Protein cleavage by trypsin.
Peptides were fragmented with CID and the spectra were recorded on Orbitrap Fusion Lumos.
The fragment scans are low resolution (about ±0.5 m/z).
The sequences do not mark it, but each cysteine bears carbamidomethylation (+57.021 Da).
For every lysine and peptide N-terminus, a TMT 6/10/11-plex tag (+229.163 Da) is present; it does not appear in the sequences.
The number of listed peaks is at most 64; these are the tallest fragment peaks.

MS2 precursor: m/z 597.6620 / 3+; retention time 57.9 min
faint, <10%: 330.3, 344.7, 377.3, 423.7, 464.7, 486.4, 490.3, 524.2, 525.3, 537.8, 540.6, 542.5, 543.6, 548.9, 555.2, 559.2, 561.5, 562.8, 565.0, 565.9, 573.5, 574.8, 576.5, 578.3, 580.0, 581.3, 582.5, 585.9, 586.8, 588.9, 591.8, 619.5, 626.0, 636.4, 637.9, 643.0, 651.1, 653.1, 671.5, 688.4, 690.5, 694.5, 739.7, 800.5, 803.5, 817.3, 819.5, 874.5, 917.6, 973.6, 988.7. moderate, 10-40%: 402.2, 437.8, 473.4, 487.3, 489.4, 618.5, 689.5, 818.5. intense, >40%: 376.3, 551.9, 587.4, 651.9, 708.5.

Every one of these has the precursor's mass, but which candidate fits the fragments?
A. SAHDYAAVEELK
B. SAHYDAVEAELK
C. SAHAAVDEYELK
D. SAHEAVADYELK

(B)
Ion types: b and y; matched: 16 for A, 20 for B, 8 for C and 7 for D.

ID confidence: near certain, 99%
Matched peaks: 376.3 y1, 377.3 y1 13C, 402.2 b5^2, 437.8 b6^2, 487.3 b7^2, 489.4 y2, 490.3 y2 13C, 525.3 b3, 551.9 b8^2, 587.4 b9^2, 618.5 y3, 619.5 y3 13C, 651.9 b10^2, 671.5 y4-H2O, 689.5 y4, 690.5 y4 13C, 708.5 b11^2, 800.5 y5-H2O, 803.5 b5, 818.5 y5, 819.5 y5 13C, 874.5 b6, 917.6 y6, 973.6 b7, 988.7 y7